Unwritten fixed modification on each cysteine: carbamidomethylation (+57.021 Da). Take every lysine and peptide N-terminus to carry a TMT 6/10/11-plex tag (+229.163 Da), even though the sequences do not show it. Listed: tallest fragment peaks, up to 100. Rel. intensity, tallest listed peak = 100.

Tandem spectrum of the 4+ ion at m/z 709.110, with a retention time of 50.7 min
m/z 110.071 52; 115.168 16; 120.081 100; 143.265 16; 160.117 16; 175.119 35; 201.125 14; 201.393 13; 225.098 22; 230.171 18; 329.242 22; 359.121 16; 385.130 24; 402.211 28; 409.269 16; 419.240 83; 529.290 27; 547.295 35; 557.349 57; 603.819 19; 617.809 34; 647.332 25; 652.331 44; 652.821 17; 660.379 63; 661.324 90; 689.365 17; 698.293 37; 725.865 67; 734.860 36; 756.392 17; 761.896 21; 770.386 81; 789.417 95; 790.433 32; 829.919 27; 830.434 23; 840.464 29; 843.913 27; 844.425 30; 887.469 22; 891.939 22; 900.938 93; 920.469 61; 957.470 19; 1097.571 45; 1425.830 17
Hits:
- VVEPGEQEHSFAFNIMEIQPFR - very strong
PTMs: only the fixed ones
Formula: C126[13C]4H194N31[15N]O37S
Bonds covered: 16 of 21
Organism: Homo sapiens
Measured neutral mass: 2832.411 Da
Residues whose order the peaks leave open: V2-E3, P4-E6, Q7-E8, P20-F21
Fragment assignments:
110.071  imm. H
120.081  imm. F
175.119  y1
225.098  int. HS
230.171  tag ion
329.242  b1
402.211  y3-17
419.240  y3
529.290  y4-18
547.295  y4
557.349  b3
617.809  b9^2+
652.331  b10-18^2+
652.821  b10-17^2+
660.379  y5
661.324  b10^2+
725.865  b11-18^2+
734.860  b11^2+
770.386  b12^2+
789.417  y6
840.464  b6
843.913  b13^2+
891.939  b14-18^2+
900.938  b14^2+
920.469  y7
957.470  b15^2+
1097.571  b8

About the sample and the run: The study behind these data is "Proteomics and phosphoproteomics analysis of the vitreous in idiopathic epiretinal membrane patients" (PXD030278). Species sampled: Homo sapiens. Sample details: material: vitreous humor. For digestion, trypsin was used. Instrument: Orbitrap Exploris 480 (fragmentation by HCD).